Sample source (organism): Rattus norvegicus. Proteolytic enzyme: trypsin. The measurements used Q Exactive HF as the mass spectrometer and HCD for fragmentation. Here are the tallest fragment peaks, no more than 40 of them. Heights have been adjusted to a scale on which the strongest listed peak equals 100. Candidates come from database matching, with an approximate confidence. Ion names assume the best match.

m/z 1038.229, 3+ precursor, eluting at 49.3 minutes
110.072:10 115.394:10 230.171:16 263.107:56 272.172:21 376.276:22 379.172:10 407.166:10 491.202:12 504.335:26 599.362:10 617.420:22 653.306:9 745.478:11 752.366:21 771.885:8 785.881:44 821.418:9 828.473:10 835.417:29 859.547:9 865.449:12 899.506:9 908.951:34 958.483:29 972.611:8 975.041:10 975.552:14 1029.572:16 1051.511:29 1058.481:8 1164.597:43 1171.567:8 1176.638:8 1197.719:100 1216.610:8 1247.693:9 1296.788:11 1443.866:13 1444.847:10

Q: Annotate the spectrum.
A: y1 +K[+229.1629] (376.28) | y3 +GA (504.34) | y4 +L (617.42) | y5 +Q (745.48) | y7 +NL (972.61) | y9 +PQ (1197.72) | y9++ (599.36) | y10 +V (1296.79) | y11 +F (1443.87) | y16++ (975.04) | b5 (752.37) | b6 +L (865.45) | b8 +GE (1051.51) | b9 +L (1164.60) | b13++ (785.88) | b14++ +V (835.42) | b15++ +F (908.95) | b16++ +V (958.48) | internal PN[+0.9840]GH (407.17) | internal PN[+0.9840]GHVF (653.31) | immonium H (110.07) | intact tag (230.17)

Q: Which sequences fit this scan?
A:
- [+229.1629]-SC[+57.0215]GAFLGELPN[+0.9840]GHVFVPQNLQLGAK[+229.1629] [very likely]

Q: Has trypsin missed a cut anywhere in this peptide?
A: The peptide contains none.

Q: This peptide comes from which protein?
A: Complement component receptor 1-like protein (Cr1l, Q63135), residues 293 to 317; the same sequence is also encoded elsewhere (other genes: 3).